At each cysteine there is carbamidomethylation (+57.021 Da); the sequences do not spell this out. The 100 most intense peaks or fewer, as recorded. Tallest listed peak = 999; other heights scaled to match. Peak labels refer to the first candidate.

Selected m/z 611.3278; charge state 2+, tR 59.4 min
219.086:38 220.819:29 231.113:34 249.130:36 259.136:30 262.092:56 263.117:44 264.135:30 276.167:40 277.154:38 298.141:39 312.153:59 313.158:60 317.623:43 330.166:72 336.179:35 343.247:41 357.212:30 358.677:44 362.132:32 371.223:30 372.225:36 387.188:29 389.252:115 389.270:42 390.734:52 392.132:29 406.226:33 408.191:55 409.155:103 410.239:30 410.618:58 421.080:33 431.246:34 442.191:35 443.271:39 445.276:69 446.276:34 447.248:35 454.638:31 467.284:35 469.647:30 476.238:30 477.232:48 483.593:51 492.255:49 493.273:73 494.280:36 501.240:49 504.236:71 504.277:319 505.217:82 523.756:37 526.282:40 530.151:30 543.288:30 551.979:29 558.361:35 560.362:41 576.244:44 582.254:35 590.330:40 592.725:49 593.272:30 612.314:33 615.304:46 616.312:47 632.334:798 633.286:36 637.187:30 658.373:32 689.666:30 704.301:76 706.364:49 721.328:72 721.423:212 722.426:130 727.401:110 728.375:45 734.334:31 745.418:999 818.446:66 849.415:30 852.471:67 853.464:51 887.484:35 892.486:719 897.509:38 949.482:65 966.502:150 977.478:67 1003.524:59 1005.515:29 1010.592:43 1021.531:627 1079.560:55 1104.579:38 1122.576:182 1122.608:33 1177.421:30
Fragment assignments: 259.136 (y2-NH3) | 276.167 (y2) | 312.153 (b3-H2O) | 330.166 (b3) | 372.225 (y3-NH3) | 389.252 (y3) | 477.232 (b4) | 504.277 (y4) | 615.304 (y5-NH3) | 632.334 (y5) | 727.401 (y6-H2O) | 745.418 (y6) | 892.486 (y7) | 1003.524 (y8-H2O) | 1021.531 (y8) | 1104.579 (y9-H2O) | 1122.576 (y9)
Candidate peptides: {"VTEFLQDITR": "99%"}
Precursor mass error: +0.8 ppm | Cleavages seen: 8 of 9 | Residues the ladder does not order: T9-R10

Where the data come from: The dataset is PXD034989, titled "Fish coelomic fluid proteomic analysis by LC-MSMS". Whole fluids stacked on NuPAGE gel and in-gel trypsin digested; HPLC fractions digested in solution. nanoLC on Aurora C18 column with 120 min (fluids) or 40 min (fractions) gradient, timsTOF Pro PASEF DDA. Digestion protease: trypsin. Measured on timsTOF Pro.